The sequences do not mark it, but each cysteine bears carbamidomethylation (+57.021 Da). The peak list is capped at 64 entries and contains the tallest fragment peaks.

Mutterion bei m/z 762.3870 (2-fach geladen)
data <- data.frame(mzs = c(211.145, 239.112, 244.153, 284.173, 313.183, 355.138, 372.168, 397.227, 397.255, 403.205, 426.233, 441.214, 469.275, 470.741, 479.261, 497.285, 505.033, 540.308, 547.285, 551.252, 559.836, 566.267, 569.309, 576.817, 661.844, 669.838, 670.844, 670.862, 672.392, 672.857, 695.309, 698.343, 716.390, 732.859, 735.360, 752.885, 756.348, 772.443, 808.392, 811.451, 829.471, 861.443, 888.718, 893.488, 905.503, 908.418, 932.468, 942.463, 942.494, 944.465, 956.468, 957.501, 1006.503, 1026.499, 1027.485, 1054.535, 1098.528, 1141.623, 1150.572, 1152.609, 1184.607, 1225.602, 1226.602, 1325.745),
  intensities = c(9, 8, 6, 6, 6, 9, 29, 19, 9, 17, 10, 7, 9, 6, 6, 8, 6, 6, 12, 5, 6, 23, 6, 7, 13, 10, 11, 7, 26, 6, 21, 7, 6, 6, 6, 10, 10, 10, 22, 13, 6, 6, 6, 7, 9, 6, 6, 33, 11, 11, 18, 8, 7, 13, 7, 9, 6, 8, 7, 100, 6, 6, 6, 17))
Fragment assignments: 284.173 is y2 +HK; 397.255 is y3 +L; 942.463 is y8; 1152.609 is y10 +PI; 576.817 is y10²⁺; 669.838 is y11²⁺ +W; 372.168 is b3 +NAW; 808.392 is b7; 355.138 is b3-NH3; 397.227 is int. WPI
Suggested sequence: NAWPIPEGFDLHK
Chance of being right: 99%
Theoretical neutral mass: 1522.7569 Da; Precursor error: +1.7 ppm; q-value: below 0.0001; From protein: Quinone oxidoreductase (CCNA_01640, A0A0H3C737); Residues: 102-114

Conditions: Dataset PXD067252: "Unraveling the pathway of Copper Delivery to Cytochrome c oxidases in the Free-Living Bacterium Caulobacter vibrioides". Source organism: Caulobacter vibrioides NA1000. The sample: strain: NA1000; material: whole cells. Proteins were proteolysed with trypsin. Instrument | timsTOF Pro.